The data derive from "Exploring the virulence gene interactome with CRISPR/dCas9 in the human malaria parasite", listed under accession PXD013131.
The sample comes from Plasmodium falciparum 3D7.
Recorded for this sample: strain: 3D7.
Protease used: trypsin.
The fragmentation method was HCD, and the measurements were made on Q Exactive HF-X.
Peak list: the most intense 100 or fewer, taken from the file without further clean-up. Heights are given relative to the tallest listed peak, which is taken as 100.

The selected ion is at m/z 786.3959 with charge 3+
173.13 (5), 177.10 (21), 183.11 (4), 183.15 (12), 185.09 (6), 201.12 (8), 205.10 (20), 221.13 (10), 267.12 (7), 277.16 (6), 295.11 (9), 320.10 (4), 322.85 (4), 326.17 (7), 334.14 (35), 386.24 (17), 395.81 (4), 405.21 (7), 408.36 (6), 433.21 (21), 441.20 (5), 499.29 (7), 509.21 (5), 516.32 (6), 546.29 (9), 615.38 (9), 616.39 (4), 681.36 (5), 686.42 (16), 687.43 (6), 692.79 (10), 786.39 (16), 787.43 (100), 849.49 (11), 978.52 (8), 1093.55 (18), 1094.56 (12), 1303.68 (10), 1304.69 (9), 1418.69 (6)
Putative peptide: GFEVIYMVDPIDEYAVQQLK (99%)
Elemental formula: C109H165N23O33S; Precursor mass error: -0.1 ppm; Matched intensity: 59%; Bond coverage: 12 of 19; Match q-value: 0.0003; Protein: Heat shock protein 90 (PF3D7_0708400, Q8IC05); Location: 534-553; Organism: Plasmodium falciparum
Annotated peaks: 516.32 y4, 615.38 y5, 686.42 y6, 849.49 y7, 978.52 y8, 1093.55 y9, 1303.68 y11, 1418.69 y12, 205.10 b2, 334.14 b3, 433.21 b4, 546.29 b5, 499.29 y4-NH3, 177.10 a2, 405.21 a4, 786.39 prec³⁺, 267.12 internal-YM-CO, 277.16 internal-IY, 295.11 internal-YM, 326.17 internal-DPI, 441.20 internal-DPID, 509.21 internal-YMVD, 616.39 y5 13C, 1094.56 y9 13C, 1304.69 y11 13C